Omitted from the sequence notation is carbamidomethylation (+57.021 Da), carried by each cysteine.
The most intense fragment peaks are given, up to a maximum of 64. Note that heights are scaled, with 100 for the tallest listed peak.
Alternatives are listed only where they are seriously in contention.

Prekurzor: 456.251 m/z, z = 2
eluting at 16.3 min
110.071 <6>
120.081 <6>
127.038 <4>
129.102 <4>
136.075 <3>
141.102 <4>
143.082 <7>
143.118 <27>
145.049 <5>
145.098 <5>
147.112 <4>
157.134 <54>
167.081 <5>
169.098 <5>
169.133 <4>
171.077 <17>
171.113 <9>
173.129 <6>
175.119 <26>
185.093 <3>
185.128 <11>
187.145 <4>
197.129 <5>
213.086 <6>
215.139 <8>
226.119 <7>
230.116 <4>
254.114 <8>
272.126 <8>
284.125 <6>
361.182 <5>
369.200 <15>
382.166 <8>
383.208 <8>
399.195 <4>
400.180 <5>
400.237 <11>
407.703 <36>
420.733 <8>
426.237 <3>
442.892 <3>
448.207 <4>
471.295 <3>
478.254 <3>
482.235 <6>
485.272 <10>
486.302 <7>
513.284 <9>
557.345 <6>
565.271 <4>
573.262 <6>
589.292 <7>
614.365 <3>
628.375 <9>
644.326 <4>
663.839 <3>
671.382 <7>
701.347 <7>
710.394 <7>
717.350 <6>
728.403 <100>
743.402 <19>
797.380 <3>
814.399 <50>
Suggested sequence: APDAATLPR (fairly confident, 90%)
Mods: none; Molecular formula: C39H66N12O13; Intensity explained: 13%; Bond coverage: 6 of 8; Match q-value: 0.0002; Protein: Nicastrin (NCSTN, F1MT12); Taxon: Bos taurus; Neutral mass: 910.487 Da
Peak annotations:
141.102 a2
169.098 b2
175.119 y1
284.125 b3
420.733 y8(2+)
486.302 y4
557.345 y5
628.375 y6
743.402 y7

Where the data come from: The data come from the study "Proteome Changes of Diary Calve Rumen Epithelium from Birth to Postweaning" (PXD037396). The material is from Bos taurus. The sample: strain: Holstein; material: rumen epithelium. Enzymatic digestion was performed using trypsin. Spectra were acquired by HCD fragmentation; the instrument was Q Exactive HF.